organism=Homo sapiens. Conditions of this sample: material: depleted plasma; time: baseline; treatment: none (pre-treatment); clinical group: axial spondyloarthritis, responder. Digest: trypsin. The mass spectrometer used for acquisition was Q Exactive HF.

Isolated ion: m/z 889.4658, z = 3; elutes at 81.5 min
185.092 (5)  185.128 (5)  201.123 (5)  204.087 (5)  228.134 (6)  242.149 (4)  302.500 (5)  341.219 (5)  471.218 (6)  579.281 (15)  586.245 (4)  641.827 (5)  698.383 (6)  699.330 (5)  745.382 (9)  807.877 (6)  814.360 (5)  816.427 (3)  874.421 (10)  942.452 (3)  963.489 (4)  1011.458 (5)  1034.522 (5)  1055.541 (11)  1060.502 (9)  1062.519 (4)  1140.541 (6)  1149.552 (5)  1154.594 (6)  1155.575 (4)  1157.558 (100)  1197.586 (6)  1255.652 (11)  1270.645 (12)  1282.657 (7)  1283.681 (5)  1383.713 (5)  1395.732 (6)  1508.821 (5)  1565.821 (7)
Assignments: 745.382 [y6] | 874.421 [y7 +E] | 1060.502 [y8 +W] | 1157.558 [y9 +P] | 579.281 [y9^2] | 1270.645 [y10 +L] | 1383.713 [y11 +I] | 185.092 [b2 +SP] | 471.218 [b5 +SQA] | 586.245 [b6 +D] | 699.330 [b7 +I] | 814.360 [b8 +N(+0.98)] | 942.452 [b9 +K] | 1055.541 [b10 +I] | 1154.594 [b11 +V] | 1282.657 [b12 +Q] | 641.827 [b12^2] | 1395.732 [b13 +I] | 698.383 [b13^2] | 1508.821 [b14 +L] | 1140.541 [y9-NH3] | 228.134 [internal-VQ] | 242.149 [internal-QI] | 341.219 [internal-IVQ]
Sequence: SPSQADIN(+0.98)KIVQILPWEQNEQVK selected as M+1 (confidence 0.90)
Elemental formula: C118H189N31O39; Bonds covered: 14 of 22; Species: Homo sapiens; Precursor neutral mass: 2665.376 Da (M+1 peak)